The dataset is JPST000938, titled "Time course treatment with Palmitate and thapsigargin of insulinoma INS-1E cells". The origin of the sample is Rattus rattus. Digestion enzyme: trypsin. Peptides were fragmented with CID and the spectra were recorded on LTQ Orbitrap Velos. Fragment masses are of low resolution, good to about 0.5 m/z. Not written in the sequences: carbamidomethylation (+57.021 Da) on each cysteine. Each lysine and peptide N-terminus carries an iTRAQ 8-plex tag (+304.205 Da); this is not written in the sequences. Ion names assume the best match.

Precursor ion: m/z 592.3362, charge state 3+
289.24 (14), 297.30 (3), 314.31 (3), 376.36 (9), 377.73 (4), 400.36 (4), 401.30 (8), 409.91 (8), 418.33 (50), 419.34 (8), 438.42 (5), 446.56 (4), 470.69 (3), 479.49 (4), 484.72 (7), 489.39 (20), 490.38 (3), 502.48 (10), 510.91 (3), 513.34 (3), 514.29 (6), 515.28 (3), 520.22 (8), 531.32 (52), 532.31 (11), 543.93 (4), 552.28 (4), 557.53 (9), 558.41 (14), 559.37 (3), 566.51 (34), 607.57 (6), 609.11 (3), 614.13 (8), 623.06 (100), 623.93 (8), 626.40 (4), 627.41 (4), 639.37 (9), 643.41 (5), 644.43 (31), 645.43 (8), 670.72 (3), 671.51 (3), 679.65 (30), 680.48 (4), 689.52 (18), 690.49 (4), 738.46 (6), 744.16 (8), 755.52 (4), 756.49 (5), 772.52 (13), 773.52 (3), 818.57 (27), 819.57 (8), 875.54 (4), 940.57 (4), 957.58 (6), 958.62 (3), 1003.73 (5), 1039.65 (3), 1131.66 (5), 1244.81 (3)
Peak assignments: 289.24 y2 +NR, 418.33 y3 +E, 531.32 y4 +I, 644.43 y5 +L, 772.52 y6 +Q, 957.58 y8 +GQ, 479.49 y8 2+, 543.93 y9 2+ +E, 376.36 b1 +A, 489.39 b2 +L, 689.52 b4 +SL, 818.57 b5 +E, 875.54 b6 +G, 438.42 b6 2+, 1003.73 b7 +Q, 502.48 b7 2+, 1131.66 b8 +Q, 566.51 b8 2+, 1244.81 b9 +L, 623.06 b9 2+, 679.65 b10 2+ +I, 744.16 b11 2+ +E, 400.36 y3-H2O, 401.30 y3-NH3, 513.34 y4-H2O, 514.29 y4-NH3, 626.40 y5-H2O, 627.41 y5-NH3, 755.52 y6-NH3, 940.57 y8-NH3, 558.41 b3-H2O, 557.53 b8-H2O 2+, 419.34 y3 isotope, 490.38 b2 isotope, 532.31 y4 isotope, 559.37 b3-H2O isotope, 645.43 y5 isotope, 690.49 b4 isotope, 773.52 y6 isotope, 819.57 b5 isotope, 958.62 y8 isotope
Hits:
1. ALSLEGQQLIENR: confident, 99%
Modifications: only the fixed ones
Formula: C69[13C]7H131N22[15N]O25
Calculated monoisotopic mass: 1773.9892 Da
Intensity explained: 83%
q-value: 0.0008
Protein: Guanine nucleotide exchange factor DBS (Mcf2l, Q63406)
Protein positions: 410-422
Precursor neutral mass: 1773.987 Da